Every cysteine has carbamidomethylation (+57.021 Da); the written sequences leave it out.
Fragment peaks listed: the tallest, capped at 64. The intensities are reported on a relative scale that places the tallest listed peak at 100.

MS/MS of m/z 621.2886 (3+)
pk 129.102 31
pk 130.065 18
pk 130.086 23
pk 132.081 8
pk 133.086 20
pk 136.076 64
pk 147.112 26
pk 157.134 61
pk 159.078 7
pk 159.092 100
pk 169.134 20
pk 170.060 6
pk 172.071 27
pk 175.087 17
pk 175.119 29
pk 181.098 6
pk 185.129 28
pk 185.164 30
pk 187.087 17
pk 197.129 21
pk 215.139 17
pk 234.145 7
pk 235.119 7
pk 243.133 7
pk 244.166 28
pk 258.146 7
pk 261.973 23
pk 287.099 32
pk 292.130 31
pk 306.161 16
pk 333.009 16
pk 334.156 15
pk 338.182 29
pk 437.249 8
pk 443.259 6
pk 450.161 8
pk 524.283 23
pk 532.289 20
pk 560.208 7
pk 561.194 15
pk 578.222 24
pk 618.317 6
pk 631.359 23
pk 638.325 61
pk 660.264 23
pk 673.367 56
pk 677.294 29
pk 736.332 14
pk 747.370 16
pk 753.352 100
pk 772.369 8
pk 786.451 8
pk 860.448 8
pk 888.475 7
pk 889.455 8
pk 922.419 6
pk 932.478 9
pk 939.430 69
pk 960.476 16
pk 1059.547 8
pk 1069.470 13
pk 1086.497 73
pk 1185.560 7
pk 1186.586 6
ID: NGDYQVVFWDNSVYR 0.99
Mods: none | Elemental formula: C85H116N22O26 | Theoretical neutral mass: 1860.8431 Da | Precursor error: +0.5 ppm | Order not shown by the fragments: N1-G2
Fragment assignments: 136.076 (imm(Y)), 159.092 (imm(W)), 172.071 (b2), 175.119 (y1), 287.099 (b3), 292.130 (internal YQ), 306.161 (internal FW-CO), 334.156 (internal FW), 338.182 (y2), 437.249 (y3), 450.161 (b4), 524.283 (y4), 532.289 (internal VVFW), 560.208 (b5-H2O), 561.194 (b5-NH3), 578.222 (b5), 638.325 (y5), 660.264 (b6-NH3), 677.294 (b6), 736.332 (y6-NH3), 753.352 (y6), 939.430 (y7), 1069.470 (y8-NH3), 1086.497 (y8), 1185.560 (y9)
Likely co-fragmented peptide: NKDELFLITNMVAQPK, 3+, precursor 621.00. Ions: 147.112 (y1), 244.166 (y2), 443.259 (y4), 673.367 (y6), 747.370 (b6), 860.448 (b7)

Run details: Sample details: organism: Helicobacter pylori. Protein cleavage by trypsin.